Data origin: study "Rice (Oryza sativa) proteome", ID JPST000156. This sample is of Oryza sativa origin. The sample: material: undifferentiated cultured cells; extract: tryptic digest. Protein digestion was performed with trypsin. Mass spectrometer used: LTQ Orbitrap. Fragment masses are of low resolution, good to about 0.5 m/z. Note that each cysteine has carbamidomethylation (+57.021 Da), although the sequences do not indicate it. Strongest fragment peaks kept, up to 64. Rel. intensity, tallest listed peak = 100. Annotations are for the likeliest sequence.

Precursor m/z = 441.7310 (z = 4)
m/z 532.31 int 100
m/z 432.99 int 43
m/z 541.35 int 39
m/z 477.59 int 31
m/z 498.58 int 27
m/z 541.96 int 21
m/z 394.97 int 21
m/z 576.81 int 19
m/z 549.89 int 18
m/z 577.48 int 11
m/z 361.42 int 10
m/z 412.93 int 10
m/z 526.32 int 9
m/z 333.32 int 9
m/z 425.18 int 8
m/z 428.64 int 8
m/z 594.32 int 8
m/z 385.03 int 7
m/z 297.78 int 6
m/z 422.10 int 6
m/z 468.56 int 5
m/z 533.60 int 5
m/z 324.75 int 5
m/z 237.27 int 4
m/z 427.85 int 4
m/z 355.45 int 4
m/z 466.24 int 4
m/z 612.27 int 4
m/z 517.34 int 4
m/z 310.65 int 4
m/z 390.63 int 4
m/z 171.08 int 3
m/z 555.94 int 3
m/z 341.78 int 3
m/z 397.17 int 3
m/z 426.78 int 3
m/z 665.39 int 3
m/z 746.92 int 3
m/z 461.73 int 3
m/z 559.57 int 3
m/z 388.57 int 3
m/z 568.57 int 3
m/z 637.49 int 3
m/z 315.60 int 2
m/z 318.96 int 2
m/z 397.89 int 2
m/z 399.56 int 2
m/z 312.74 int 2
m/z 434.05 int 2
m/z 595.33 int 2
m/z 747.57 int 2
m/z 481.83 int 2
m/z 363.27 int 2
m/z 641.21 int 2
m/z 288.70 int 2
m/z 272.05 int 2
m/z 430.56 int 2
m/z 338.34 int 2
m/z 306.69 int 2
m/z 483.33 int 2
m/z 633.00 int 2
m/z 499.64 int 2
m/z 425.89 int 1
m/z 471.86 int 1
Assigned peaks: 412.93 (y7^2) | 477.59 (y8^2 +E) | 541.35 (y9^2 +Q) | 361.42 (y9^3) | 576.81 (y10^2 +A) | 746.92 (y13^2 +PDQ) | 498.58 (y13^3) | 171.08 (b2 +VA) | 612.27 (b6) | 594.32 (b6-18) | 532.31 (y14^3 or y9-18^2)
Leading candidate: VATPDQAQEVHDGLRK
Probability: 99%
Also possible: -
Calculated mass: 1762.8962 Da
Error: -0.7 ppm
Explained intensity: 48%
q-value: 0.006
Neutral mass: 1762.895 Da
Order taken from the database: V1-A2, P4-Q6, V10-K16